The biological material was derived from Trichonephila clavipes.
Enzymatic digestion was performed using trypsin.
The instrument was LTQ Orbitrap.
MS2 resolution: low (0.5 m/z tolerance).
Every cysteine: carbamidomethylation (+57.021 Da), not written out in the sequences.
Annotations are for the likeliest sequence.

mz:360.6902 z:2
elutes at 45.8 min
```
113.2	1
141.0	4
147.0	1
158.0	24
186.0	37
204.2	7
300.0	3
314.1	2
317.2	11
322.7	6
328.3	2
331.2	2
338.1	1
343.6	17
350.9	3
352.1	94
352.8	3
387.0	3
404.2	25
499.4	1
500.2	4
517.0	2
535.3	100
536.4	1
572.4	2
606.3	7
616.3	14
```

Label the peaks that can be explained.
158.0 = a(2), 186.0 = b(2), 204.2 = y(2), 317.2 = y(3) or b(3), 352.1 = prec-H2O++, 404.2 = y(4) or b(4), 500.2 = b(5)-NH3, 535.3 = y(5), 536.4 = y(5) 13C, 606.3 = y(6)

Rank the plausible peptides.
NAMSLGK
P(correct): 0.99
Also possible: none